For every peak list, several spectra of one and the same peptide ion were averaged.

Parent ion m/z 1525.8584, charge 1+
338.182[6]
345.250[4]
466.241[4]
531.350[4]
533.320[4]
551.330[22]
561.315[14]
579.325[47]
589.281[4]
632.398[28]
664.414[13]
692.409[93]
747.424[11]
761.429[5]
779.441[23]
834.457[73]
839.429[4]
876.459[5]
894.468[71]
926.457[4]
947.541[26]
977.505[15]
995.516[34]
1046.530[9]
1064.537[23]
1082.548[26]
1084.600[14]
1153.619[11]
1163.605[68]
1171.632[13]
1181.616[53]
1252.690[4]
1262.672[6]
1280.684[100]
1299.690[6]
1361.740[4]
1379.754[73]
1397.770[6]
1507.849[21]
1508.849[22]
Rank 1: ILQSHISDTSVVVK [secure]
Calculated mass: 1524.8512 Da
Cleavages seen: 12 of 13
Annotated peaks:
345.25: y3
531.35: y5
632.40: y6
747.42: y7
834.46: y8
947.54: y9
1084.60: y10
1171.63: y11
1299.69: y12
579.33: b5
692.41: b6
779.44: b7
894.47: b8
995.52: b9
1082.55: b10
1181.62: b11
1280.68: b12
1379.75: b13
1153.62: y11-H2O
761.43: b7-H2O
876.46: b8-H2O
977.51: b9-H2O
1064.54: b10-H2O
1163.61: b11-H2O
1262.67: b12-H2O
1361.74: b13-H2O
551.33: a5
664.41: a6
1252.69: a12
1507.85: precursor-H2O
338.18: internal SHI
466.24: internal LQSH
1508.85: precursor-H2O isotope

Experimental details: The analysed material came from Homo sapiens. Fragmentation used: HCD.